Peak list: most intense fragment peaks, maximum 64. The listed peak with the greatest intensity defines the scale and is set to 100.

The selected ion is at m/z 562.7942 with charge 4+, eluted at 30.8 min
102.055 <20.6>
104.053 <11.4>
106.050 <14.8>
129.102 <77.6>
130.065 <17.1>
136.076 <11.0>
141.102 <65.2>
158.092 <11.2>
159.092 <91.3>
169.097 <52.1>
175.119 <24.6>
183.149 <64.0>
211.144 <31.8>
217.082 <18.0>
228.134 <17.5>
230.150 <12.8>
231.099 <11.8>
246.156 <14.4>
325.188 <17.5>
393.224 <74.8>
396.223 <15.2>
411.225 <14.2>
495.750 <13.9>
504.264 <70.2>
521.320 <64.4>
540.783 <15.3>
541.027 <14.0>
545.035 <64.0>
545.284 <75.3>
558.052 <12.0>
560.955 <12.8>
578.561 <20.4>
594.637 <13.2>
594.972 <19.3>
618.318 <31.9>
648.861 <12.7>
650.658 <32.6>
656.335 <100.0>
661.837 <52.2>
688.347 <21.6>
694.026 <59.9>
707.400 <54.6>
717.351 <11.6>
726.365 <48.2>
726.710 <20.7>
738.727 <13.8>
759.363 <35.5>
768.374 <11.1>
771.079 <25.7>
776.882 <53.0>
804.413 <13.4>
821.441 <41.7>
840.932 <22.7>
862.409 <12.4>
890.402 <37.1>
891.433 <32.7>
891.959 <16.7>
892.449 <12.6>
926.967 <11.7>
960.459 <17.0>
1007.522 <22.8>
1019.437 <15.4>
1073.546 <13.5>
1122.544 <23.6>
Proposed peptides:
  TYLPQNPKAVEWIQQNYR, 0.90
Mods: none | Chemical formula: C103H154N28O29 | Cleavages seen: 5 of 17 | Observed mass: 2247.148 Da | Stretches of unproven order: T1-N6, P7-A9, V10-E11, I13-Y17
Peak labels:
102.055 <20.6> Imm-E
104.053 <11.4> none
106.050 <14.8> none
129.102 <77.6> none
130.065 <17.1> none
136.076 <11.0> Imm-Y
141.102 <65.2> none
158.092 <11.2> y1-NH3
159.092 <91.3> Imm-W
169.097 <52.1> none
175.119 <24.6> y1
183.149 <64.0> none
211.144 <31.8> none
217.082 <18.0> none
228.134 <17.5> none
230.150 <12.8> none
231.099 <11.8> none
246.156 <14.4> none
325.188 <17.5> none
393.224 <74.8> none
396.223 <15.2> none
411.225 <14.2> y6^2
495.750 <13.9> y7-NH3^2
504.264 <70.2> y7^2
521.320 <64.4> none
540.783 <15.3> none
541.027 <14.0> none
545.035 <64.0> none
545.284 <75.3> none
558.052 <12.0> none
560.955 <12.8> none
578.561 <20.4> none
594.637 <13.2> none
594.972 <19.3> none
618.318 <31.9> y9^2
648.861 <12.7> none
650.658 <32.6> none
656.335 <100.0> none
661.837 <52.2> none
688.347 <21.6> none
694.026 <59.9> none
707.400 <54.6> none
717.351 <11.6> b6
726.365 <48.2> none
726.710 <20.7> none
738.727 <13.8> none
759.363 <35.5> none
768.374 <11.1> none
771.079 <25.7> none
776.882 <53.0> none
804.413 <13.4> y6-NH3
821.441 <41.7> y6
840.932 <22.7> none
862.409 <12.4> none
890.402 <37.1> none
891.433 <32.7> none
891.959 <16.7> none
892.449 <12.6> none
926.967 <11.7> y15-H2O^2
960.459 <17.0> none
1007.522 <22.8> y7
1019.437 <15.4> none
1073.546 <13.5> none
1122.544 <23.6> none

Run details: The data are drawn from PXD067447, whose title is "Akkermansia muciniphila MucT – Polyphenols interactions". Sample: Akkermansia muciniphila ATCC BAA-835. Conditions of this sample: strain: MucT (ATCC BAA-835); material: cells; medium: basal medium; treatment: vehicle control; time: 21 h. The peptides come from proteins digested with trypsin. The instrument in this experiment was Orbitrap Exploris 480; ions were fragmented by HCD.